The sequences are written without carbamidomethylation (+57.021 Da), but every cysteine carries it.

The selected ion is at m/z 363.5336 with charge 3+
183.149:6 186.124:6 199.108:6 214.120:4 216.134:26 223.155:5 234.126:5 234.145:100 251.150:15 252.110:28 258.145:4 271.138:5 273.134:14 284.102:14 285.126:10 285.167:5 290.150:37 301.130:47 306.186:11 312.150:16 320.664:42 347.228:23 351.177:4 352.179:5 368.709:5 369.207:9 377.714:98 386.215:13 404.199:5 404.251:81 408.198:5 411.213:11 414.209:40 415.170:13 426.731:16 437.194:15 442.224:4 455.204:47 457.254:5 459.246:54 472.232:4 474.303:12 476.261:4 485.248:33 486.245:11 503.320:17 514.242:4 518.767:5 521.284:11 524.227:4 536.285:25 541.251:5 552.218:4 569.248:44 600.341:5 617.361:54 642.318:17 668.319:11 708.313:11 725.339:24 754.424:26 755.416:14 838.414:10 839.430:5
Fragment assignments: internal NV-CO at 186.124, internal NV at 214.120, y2-H2O at 216.134, y2 at 234.145, internal HN at 252.110, internal GLS at 258.145, internal NVG at 271.138, internal YH-CO at 273.134, b4-NH3++ at 285.126, internal YH at 301.130, y3 at 347.228, internal HNV at 351.177, y7-H2O++ at 368.709, y7++ at 377.714, y4 at 404.251, internal HNVG at 408.198, internal YHN at 415.170, b3-NH3 at 455.204, y8++ at 459.246, b3 at 472.232, y5 at 503.320, internal YHNV at 514.242, b4-NH3 at 569.248, y6-NH3 at 600.341, y6 at 617.361, b5-NH3 at 668.319, b6-NH3 at 725.339, y7 at 754.424, b7-NH3 at 838.414
Peptide call: [Carbamyl]-KYHNVGLSK
Probability correct: 0.99
Mods: carbamylation on the N-terminus
Chemical formula: C48H77N15O14
Monoisotopic mass: 1087.5774 Da
Mass error: +1.4 ppm
Share of listed intensity explained: 64%
Organism: Homo sapiens
Neutral mass: 1087.579 Da

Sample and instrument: Sampled organism(s): Homo sapiens. Sample details: run type: fraction series; material: cell lysate tryptic digest; method: 2D SCX-RP UHPLC-MS/MS, short gradients; fraction: SCX 100 mM salt step. The sample was digested using trypsin. Tandem mass spectra were obtained by HCD.